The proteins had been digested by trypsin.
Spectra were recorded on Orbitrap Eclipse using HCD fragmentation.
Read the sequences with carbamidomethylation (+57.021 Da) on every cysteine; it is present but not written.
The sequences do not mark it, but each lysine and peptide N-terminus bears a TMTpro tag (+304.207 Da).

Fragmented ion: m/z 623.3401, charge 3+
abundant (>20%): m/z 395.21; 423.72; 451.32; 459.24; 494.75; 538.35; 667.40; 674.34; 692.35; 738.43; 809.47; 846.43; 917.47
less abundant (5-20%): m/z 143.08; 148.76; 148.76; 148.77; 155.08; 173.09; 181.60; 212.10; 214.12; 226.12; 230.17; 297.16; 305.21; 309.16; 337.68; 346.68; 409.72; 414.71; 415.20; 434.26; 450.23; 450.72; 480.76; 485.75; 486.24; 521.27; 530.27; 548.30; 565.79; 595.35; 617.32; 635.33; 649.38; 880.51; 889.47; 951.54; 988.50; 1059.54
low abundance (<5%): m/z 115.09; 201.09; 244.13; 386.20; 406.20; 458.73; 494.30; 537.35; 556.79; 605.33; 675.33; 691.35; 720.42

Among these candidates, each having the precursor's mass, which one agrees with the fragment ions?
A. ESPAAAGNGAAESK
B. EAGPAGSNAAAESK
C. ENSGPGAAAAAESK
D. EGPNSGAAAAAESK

Choice C, ENSGPGAAAAAESK.

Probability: 0.99
Identified fragments:
115.09,int. AA-CO
143.08,int. AA
155.08,int. GP
173.09,int. AE-CO
201.09,int. AE
212.10,int. GPG
214.12,int. AAA
226.12,int. PGA
297.16,int. PGAA
305.21,intact tag
434.26,b1
451.32,y1
538.35,y2
548.30,b2
635.33,b3
649.38,y3-H2O
667.40,y3
674.34,b4-H2O
675.33,b4-NH3
692.35,b4
720.42,y4-H2O
738.43,y4
809.47,y5
846.43,b6
880.51,y6
889.47,a7
917.47,b7
951.54,y7
988.50,b8
1059.54,b9